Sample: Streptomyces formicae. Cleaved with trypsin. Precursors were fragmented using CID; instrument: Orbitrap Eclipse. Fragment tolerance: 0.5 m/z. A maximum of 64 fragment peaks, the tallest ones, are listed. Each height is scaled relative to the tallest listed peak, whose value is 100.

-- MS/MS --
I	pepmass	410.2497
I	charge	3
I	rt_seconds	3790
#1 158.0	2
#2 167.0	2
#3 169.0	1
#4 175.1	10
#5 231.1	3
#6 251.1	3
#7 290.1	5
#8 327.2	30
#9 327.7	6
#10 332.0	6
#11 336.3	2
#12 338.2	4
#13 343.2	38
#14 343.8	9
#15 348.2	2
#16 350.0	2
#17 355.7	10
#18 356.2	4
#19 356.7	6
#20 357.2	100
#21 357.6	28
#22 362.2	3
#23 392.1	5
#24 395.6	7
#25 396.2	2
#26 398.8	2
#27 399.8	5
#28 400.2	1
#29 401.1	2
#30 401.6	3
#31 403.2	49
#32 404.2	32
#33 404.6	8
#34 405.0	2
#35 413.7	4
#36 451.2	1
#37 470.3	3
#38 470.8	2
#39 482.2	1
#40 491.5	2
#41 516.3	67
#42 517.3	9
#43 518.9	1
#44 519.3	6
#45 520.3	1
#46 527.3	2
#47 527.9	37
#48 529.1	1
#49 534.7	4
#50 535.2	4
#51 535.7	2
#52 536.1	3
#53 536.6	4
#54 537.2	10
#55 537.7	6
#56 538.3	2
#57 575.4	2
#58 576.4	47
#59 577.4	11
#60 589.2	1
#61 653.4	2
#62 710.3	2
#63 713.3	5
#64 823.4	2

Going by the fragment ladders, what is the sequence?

The precursor m/z of 410.2497 at charge 3+ translates to a neutral mass of 1227.727 Da.

y series, read from the C-terminus, beginning at water plus a proton (19.018):
y1 175.1: +156.1 = R
y2 290.1: +115.0 = D
y3 403.2: +113.1 = L/I
y4 516.3: +113.1 = L/I
y5 653.4: +137.1 = H
y7 823.4: +170.0 = a gap (could be A + V, or G + L/I, in either order)
The whole peptide (MH+) lies 405.3 above the last y ion, matching T with the terminal +304.21

b series, N-terminal residue first, counted from a proton (1.007):
b2 519.3: +518.3 = a gap (could be D + V, or L/I + T, after taking off the terminal +304.21, in either order)
b3 576.4: +57.1 = G
b4 713.3: +136.9 = H

The complement of y 823.4 lies 113.0 from b 519.3: L/I

It matches (+304.21)-TLGHLLDR, which is 1227.726 Da by calculation. Caveat: nothing in these steps tells L from I.

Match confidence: 99%
Explained peaks:
mz,ion
357.2,b4++
516.3,y4
403.2,y3
576.4,b3
527.9,b7++
327.2,y5++
577.4,b3 isotope
355.7,y6++
175.1,y1
517.3,y4 isotope
519.3,b2
713.3,b4
290.1,y2
413.7,b5++
470.3,b6++
653.4,y5
823.4,y7
158.0,y1-NH3
520.3,b2 isotope